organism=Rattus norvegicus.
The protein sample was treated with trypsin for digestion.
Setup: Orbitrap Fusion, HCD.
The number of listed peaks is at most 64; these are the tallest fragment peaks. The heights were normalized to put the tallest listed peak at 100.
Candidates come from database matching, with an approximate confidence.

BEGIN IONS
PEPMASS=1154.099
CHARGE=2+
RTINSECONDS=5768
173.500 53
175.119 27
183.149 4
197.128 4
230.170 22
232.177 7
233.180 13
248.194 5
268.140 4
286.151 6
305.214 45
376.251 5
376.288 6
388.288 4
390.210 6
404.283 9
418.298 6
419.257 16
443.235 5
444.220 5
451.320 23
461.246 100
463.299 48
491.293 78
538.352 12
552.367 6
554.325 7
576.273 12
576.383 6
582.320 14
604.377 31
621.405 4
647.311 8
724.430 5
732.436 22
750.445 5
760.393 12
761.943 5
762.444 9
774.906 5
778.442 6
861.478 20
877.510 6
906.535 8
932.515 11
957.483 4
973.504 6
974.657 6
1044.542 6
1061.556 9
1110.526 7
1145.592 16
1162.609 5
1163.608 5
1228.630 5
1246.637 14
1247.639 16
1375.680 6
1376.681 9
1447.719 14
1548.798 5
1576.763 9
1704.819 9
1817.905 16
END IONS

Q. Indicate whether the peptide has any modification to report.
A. Yes. Reportable: a TMTpro tag on the N-terminus.

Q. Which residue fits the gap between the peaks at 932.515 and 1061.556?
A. Gap of 129.041 observed, consistent with residue mass 129.043 for glutamate (E).

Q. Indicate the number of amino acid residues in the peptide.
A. The peptide has 18 residues.

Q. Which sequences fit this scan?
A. [TMTpro]-WLQEAETTANVLADASQR
Probability correct: 0.99
Other possibilities: none

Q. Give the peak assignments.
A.
461.246,y4
491.293,b1
463.299,a1
305.214,cleaved tag
604.377,b2
175.119,y1
732.436,b3
861.478,b4
1247.639,y12 isotope
1145.592,y11
1246.637,y12
760.393,y7
576.273,y5
932.515,b5
1061.556,b6
1376.681,y13 isotope
647.311,y6
286.151,y2-NH3
1044.542,y10
973.504,y9
390.210,y3
1375.680,y13
576.383,a2
444.220,y4-NH3
1163.608,b7 isotope
1228.630,y12-H2O
1162.609,b7
443.235,y4-H2O

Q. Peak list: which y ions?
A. y1, y3, y4, y5, y6, y7, y9, y10, y11, y12 and y13.

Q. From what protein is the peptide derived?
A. Utrophin (Utrn, G3V7L1), residues 2445 to 2462.